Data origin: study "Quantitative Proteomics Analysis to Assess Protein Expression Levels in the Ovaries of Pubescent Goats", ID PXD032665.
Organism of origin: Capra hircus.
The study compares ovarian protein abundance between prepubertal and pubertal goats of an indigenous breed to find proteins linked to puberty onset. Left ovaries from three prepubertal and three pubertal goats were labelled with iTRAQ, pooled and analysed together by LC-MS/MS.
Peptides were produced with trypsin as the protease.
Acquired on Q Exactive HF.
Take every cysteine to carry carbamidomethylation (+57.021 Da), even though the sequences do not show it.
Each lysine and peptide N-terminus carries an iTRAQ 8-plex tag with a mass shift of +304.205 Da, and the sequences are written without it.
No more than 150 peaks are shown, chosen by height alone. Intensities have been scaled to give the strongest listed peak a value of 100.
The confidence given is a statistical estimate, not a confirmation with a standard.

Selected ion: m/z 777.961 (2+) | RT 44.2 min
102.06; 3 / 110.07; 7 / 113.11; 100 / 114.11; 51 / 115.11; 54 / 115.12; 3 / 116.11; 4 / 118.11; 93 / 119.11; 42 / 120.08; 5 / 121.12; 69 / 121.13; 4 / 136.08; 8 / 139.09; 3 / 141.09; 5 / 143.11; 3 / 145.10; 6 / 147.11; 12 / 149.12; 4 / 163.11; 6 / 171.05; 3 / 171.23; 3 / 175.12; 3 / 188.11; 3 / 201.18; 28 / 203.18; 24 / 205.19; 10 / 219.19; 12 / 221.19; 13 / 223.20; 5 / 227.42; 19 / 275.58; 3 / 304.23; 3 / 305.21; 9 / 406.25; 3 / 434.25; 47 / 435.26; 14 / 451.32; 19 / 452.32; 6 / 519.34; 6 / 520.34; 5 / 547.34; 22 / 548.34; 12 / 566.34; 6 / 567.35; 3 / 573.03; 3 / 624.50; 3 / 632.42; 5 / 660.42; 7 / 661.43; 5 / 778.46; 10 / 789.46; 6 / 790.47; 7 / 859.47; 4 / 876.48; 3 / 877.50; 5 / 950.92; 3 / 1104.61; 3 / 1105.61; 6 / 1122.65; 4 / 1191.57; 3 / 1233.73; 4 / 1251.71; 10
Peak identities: 113.11: reporter; 118.11: reporter; 121.12: reporter; 115.11: reporter; 114.11: reporter; 434.25: b1; 119.11: reporter; 547.34: b2; 451.32: y1; 548.34: b2 isotope; 305.21: tag ion; 660.42: b3; 452.32: y1 isotope; 566.34: y2; 519.34: a2; 789.46: b4; 661.43: b3 isotope; 877.50: y5-H2O; 632.42: a3; 116.11: reporter; 876.48: b5; 115.12: reporter; 567.35: y2 isotope; 406.25: a1; 102.06: E immonium; 1104.61: b7
Proposed peptides:
1) ELLESLDK (high)
Mods: only the fixed ones; Calculated mass: 1553.9126 Da; Matched intensity: 69%; Backbone bonds with an ion: 7 of 7; Protein: Uncharacterized protein (LOC102175560, A0A452ETX9); Location: 1183-1190; Organism: Capra hircus; Order not shown by the fragments: none